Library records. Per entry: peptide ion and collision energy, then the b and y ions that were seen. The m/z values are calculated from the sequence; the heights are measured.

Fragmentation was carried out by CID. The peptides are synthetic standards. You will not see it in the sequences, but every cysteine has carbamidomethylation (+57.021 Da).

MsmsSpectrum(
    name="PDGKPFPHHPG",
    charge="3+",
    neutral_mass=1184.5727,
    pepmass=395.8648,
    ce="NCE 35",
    mz=np.array([507.251, 544.263, 173.092, 487.254, 321.666, 346.169, 370.192, 495.256, 272.635, 438.722, 213.087, 458.743, 555.778, 310.151, 447.210, 788.384, 642.325, 691.331, 876.436, 916.479, 199.605, 270.108]),
    intensity=np.array([1.000, 0.647, 0.471, 0.431, 0.235, 0.216, 0.177, 0.157, 0.137, 0.137, 0.098, 0.098, 0.098, 0.078, 0.059, 0.059, 0.039, 0.039, 0.039, 0.039, 0.020, 0.020]),
    ion=["b9++", "y5", "y2", "y9++", "b6++", "y6++", "b7++", "b5", "y5++", "b8++", "b2", "y8++", "b10++", "y3", "y4", "y7", "b6", "y6", "b8", "y8", "b4++", "b3"]
)

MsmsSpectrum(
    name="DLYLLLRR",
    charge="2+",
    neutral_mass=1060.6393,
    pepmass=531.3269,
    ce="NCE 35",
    mz=np.array([473.813, 887.535, 417.271, 175.119, 392.182, 444.304, 505.266, 229.118, 557.388, 670.472, 335.740, 618.350, 331.220, 731.434, 833.536]),
    intensity=np.array([1.000, 0.180, 0.100, 0.090, 0.090, 0.060, 0.050, 0.040, 0.040, 0.040, 0.030, 0.030, 0.020, 0.020, 0.020]),
    ion=["y7++", "b7", "y6++", "y1", "b3", "y3", "b4", "b2", "y4", "y5", "y5++", "b5", "y2", "b6", "y6"]
)

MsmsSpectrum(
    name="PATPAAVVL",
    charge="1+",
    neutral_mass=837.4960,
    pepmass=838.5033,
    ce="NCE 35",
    mz=np.array([707.409, 608.340, 438.235, 569.366, 509.272, 670.413, 270.145, 367.198]),
    intensity=np.array([1.000, 0.880, 0.410, 0.390, 0.270, 0.110, 0.040, 0.020]),
    ion=["b8", "b7", "b5", "y6", "b6", "y7", "b3", "b4"]
)

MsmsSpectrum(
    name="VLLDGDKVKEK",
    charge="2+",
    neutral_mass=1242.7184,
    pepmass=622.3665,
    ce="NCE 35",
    mz=np.array([613.319, 516.290, 1031.573, 803.462, 572.832, 918.489, 213.160, 631.414, 840.483, 968.578, 1097.620, 441.271, 402.235, 404.250, 549.314, 459.748, 503.319, 276.155, 498.292, 326.244, 741.414, 746.441, 484.792]),
    intensity=np.array([1.000, 0.540, 0.280, 0.240, 0.230, 0.220, 0.120, 0.120, 0.120, 0.100, 0.100, 0.080, 0.070, 0.060, 0.060, 0.050, 0.050, 0.040, 0.040, 0.030, 0.030, 0.030, 0.020]),
    ion=["b6", "y9++", "y9", "y7", "y10++", "y8", "b2", "y5", "b8", "b9", "b10", "b4", "y7++", "y3", "b10++", "y8++", "y4", "y2", "b5", "b3", "b7", "y6", "b9++"]
)

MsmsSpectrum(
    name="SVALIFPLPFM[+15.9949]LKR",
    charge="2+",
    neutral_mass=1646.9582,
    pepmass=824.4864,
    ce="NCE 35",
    mz=np.array([1017.591, 1164.660, 807.455, 582.834, 371.229, 1277.744, 731.436, 484.313, 258.145, 631.381, 639.376, 695.918, 509.299, 920.539, 710.402, 728.434, 1473.854]),
    intensity=np.array([1.000, 0.640, 0.170, 0.140, 0.130, 0.120, 0.090, 0.080, 0.060, 0.060, 0.060, 0.060, 0.050, 0.040, 0.010, 0.010, 0.010]),
    ion=["y8", "y9", "y6", "y9++", "b4", "y10", "y12++", "b5", "b3", "b6", "y10++", "y11++", "y8++", "y7", "y5", "b7", "b13"]
)